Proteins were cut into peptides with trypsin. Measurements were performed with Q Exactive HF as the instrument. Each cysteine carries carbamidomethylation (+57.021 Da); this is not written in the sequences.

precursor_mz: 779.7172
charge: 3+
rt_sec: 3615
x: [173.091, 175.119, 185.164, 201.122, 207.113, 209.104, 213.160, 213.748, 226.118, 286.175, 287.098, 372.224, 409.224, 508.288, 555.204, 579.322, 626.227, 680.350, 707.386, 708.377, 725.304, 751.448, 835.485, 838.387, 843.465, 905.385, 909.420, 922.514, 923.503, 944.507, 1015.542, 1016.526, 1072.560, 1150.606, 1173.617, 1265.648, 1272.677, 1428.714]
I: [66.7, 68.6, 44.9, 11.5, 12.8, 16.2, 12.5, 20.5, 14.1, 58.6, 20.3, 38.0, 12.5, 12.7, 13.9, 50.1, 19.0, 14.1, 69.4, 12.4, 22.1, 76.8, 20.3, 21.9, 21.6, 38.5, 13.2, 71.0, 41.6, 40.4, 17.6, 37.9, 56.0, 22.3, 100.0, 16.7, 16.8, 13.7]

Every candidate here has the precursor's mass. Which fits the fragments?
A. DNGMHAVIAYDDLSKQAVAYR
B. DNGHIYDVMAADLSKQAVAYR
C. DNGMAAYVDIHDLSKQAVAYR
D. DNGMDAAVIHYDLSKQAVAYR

The peptide is DNGMHAVIAYDDLSKQAVAYR (A).

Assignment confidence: firm, 99%
Fragment assignments: 175.119 = y1 | 409.224 = y3 | 508.288 = y4 | 579.322 = y5 | 707.386 = y6 | 835.485 = y7 | 922.514 = y8 | 1150.606 = y10 | 1265.648 = y11 | 1428.714 = y12 | 287.098 = b3 | 555.204 = b5 | 626.227 = b6 | 725.304 = b7 | 838.387 = b8 | 909.420 = b9